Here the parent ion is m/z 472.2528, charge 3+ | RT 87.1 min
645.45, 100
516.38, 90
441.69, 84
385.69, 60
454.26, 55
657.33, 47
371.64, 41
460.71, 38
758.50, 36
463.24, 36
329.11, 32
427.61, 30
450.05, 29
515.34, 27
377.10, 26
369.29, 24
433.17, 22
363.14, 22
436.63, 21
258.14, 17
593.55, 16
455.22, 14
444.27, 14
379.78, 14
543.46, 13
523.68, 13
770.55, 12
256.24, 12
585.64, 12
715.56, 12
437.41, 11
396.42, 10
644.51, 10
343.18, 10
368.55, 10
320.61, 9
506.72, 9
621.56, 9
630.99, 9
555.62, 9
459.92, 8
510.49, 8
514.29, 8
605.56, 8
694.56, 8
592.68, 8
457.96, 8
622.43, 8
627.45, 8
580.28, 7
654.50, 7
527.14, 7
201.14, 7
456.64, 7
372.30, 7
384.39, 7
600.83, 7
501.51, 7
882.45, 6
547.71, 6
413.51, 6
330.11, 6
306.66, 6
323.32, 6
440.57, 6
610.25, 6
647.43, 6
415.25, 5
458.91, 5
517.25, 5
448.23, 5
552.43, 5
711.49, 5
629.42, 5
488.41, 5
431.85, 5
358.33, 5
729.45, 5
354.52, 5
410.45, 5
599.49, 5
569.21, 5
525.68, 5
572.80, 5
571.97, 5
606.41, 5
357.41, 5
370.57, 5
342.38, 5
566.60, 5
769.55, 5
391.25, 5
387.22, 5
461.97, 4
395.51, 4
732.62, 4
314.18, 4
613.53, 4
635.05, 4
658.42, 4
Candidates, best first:
  DR[Label:13C(6)15N(4)]NFNIEFITK[Label:13C(6)15N(2)] - near certain
Modified residues: a heavy SILAC label on R2 and a heavy SILAC label on K11; Elemental formula: C51[13C]12H97N11[15N]6O19; Cleavages seen: 7 of 10; Order not shown by the fragments: D1-N3, F4-N5
Matched peaks: 256.24 y2; 323.32 y5++; 329.11 b5++; 369.29 y3; 379.78 y6++; 385.69 b6++; 510.49 y8++; 516.38 y4; 517.25 y4 isotope; 523.68 b8++; 630.99 b10++; 645.45 y5; 657.33 b5; 658.42 b5 isotope; 758.50 y6; 770.55 b6

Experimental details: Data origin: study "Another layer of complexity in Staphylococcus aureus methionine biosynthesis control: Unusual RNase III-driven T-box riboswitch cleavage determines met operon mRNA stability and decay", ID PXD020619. The sample originates from Staphylococcus aureus subsp. aureus str. Newman. Digested with trypsin. Precursors were fragmented using CID. Fragment tolerance: 0.5 m/z.